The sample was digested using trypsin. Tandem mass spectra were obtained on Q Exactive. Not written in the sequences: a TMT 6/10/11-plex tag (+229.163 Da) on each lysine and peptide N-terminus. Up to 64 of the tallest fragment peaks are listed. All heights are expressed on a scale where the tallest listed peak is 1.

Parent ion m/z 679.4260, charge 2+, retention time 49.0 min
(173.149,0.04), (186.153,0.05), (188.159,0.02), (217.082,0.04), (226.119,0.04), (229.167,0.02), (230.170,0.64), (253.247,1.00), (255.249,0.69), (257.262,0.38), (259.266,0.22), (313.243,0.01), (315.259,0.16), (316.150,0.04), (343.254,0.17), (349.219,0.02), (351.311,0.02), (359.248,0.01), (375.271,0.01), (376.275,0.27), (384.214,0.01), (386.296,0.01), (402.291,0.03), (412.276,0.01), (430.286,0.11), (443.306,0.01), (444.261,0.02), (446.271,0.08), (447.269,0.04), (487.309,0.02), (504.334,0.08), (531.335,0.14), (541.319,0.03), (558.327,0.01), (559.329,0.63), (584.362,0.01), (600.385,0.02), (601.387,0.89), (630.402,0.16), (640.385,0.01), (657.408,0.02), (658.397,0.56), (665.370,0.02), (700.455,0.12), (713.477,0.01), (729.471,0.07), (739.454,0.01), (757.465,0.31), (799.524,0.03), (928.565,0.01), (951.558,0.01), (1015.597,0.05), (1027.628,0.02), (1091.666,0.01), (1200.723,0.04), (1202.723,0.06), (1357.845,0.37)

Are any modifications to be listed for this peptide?
Negative.

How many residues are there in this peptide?
Length: 8 residues.

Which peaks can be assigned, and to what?
internal-SE: 217.082
internal-PQ: 226.119
intact tag: 230.170
a1: 315.259
internal-SEV: 316.150
b1: 343.254
y1-NH3: 359.248
y1: 376.275
a2: 402.291
b2-H2O: 412.276
b2: 430.286
y2-NH3: 487.309
y2: 504.334
a3: 531.335
b3-H2O: 541.319
b3: 559.329
y3-NH3: 584.362
y3: 601.387
a4: 630.402
b4-H2O: 640.385
b4: 658.397
y4: 700.455
a5: 729.471
b5-H2O: 739.454
b5: 757.465
y5: 799.524
y6: 928.565
y7: 1015.597
parent: 1357.845

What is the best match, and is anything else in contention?
LSEVVPQK
Posterior probability: 99%

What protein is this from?
aminopyrimidine aminohydrolase (KIW84_040875, A0A9D4X6Q6, Pisum sativum), residues 110 to 117 (other genes whose proteins hold it: 1).

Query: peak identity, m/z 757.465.
m/z 757.465 is labelled b5, which refers to the first 5 residues (LSEVV), charge 1+.

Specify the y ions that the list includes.
y1, y2, y3, y4, y5, y6 and y7.

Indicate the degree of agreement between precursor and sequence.
The m/z calculates to 679.4264, so the error is -0.6 ppm.